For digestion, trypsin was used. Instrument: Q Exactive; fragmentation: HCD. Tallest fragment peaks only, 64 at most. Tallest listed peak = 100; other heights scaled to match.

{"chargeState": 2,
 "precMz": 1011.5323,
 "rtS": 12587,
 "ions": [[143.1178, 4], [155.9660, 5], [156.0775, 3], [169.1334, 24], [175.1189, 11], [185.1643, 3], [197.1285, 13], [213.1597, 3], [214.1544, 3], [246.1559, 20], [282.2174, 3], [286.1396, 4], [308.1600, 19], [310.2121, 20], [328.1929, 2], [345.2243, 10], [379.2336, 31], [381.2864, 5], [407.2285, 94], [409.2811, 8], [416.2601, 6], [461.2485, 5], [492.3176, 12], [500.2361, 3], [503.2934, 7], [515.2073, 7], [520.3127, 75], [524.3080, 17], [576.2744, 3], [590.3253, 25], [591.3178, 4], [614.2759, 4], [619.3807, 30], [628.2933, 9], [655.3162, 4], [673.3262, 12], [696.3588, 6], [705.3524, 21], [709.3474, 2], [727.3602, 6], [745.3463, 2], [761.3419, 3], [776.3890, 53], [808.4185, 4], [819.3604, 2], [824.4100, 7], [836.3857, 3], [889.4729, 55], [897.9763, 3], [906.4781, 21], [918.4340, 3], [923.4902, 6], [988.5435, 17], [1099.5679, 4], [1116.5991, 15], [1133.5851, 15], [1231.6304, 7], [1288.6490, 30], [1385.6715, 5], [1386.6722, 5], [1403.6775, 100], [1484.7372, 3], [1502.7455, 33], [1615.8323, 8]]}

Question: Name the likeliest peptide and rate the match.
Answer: {"(-17.03)-QVPVLVDGDQVIADSSAVAR": 0.99}

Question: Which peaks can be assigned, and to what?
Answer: 169.1334 [internal-VP-CO], 175.1189 [y1], 185.1643 [internal-VL-CO], 197.1285 [internal-VP], 213.1597 [internal-VL], 246.1559 [y2], 308.1600 [b3], 310.2121 [internal-PVL], 345.2243 [y3], 379.2336 [a4], 407.2285 [b4], 409.2811 [internal-VPVL], 416.2601 [y4], 492.3176 [a5], 503.2934 [y5], 520.3127 [b5], 524.3080 [internal-PVLVD], 590.3253 [y6], 619.3807 [b6], 705.3524 [y7], 776.3890 [y8], 808.4185 [y16²⁺], 889.4729 [y9], 906.4781 [y18²⁺], 988.5435 [y10], 1099.5679 [y11-NH3], 1116.5991 [y11], 1133.5851 [b11], 1231.6304 [y12], 1288.6490 [y13], 1385.6715 [y14-H2O], 1386.6722 [y14-H2O iso1], 1403.6775 [y14], 1484.7372 [y15-H2O], 1502.7455 [y15], 1615.8323 [y16]